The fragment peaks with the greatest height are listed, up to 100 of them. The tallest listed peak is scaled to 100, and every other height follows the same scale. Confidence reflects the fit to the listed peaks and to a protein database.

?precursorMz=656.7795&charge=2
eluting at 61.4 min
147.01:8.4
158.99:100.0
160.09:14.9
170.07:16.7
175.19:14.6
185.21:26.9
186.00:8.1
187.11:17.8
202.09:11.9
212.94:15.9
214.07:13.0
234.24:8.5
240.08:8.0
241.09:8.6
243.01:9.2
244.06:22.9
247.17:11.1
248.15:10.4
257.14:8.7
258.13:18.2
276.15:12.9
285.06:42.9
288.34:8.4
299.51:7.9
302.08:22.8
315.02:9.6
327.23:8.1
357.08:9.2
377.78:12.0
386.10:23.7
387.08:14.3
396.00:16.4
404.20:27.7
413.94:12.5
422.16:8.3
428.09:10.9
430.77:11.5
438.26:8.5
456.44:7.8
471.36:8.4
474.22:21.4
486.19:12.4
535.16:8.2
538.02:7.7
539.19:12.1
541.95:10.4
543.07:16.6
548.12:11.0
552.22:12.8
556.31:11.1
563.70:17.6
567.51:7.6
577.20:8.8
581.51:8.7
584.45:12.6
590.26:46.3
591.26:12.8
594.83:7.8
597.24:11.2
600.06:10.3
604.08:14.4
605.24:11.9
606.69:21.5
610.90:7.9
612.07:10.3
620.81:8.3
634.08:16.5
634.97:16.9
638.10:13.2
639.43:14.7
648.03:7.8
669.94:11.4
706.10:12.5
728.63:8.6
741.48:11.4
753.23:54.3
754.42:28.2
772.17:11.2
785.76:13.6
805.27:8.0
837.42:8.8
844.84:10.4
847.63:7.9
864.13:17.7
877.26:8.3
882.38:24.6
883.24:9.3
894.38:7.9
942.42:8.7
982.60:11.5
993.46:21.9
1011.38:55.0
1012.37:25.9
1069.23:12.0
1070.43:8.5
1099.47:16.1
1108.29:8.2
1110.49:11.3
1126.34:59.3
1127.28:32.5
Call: WDEEYWQEK (confident)
Mods: none | Elemental formula: C61H77N13O20 | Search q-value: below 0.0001 | Organism: Filifactor alocis | Neutral mass: 1311.544 Da
Fragment assignments:
147.01	y1
258.13	y2-18
276.15	y2
302.08	b2
404.20	y3
563.70	y8(2+)
590.26	y4
591.26	y4 isotope
753.23	y5
754.42	y5 isotope
882.38	y6
883.24	y6 isotope
1011.38	y7
1012.37	y7 isotope
1126.34	y8
1127.28	y8 isotope

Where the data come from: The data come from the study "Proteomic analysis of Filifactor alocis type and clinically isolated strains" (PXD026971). Sample: Filifactor alocis. Proteins were subjected to digestion with trypsin. Instrument: Orbitrap Fusion; fragmentation: HCD. Fragment tolerance: 0.5 m/z.